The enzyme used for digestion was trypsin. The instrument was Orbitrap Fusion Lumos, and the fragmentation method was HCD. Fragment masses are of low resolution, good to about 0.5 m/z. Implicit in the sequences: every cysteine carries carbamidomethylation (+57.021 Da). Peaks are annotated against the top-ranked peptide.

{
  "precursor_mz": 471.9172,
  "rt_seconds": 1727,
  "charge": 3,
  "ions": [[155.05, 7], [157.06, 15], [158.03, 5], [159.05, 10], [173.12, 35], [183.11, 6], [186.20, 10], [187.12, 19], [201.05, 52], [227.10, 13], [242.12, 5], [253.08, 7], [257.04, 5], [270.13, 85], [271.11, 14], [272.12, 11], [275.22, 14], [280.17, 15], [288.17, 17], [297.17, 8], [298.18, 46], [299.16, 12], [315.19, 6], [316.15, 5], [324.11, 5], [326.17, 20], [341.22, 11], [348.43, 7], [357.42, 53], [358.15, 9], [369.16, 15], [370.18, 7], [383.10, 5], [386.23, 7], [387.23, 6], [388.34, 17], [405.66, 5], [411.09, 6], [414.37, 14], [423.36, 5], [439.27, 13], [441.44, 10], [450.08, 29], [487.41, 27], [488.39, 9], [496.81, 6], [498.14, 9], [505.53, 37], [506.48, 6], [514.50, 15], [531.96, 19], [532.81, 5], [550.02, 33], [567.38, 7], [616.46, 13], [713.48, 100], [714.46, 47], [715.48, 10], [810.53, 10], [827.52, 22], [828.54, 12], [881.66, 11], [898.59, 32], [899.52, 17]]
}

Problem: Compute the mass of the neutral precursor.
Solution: (m/z − 1.00728) × 3 = 1412.730 Da.

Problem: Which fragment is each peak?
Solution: imm W = 159.05; y2 = 275.22; a2 = 288.17; b2-18 = 298.18; y6-18^2 = 348.43; y6^2 = 357.42; b3-18 = 369.16; b3 = 387.23; y3 = 388.34; y7^2 = 414.37; y8^2 = 450.08; y4 = 487.41; y4 iso1 = 488.39; b4-18 = 498.14; y9^2 = 514.50; y10^2 = 550.02; y5 = 616.46; y6 = 713.48; y6 iso1 = 714.46; y7-17 = 810.53; y7 = 827.52; y7 iso1 = 828.54; y8 = 898.59; y8 iso1 = 899.52

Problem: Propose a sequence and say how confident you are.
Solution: EWAEANPEVLKK
Match probability: 0.99

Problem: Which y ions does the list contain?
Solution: y2, y3, y4, y5, y6, y7, y8, y9 and y10.

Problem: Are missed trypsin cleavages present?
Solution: 1 in total, after K11.

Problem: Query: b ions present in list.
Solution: b3.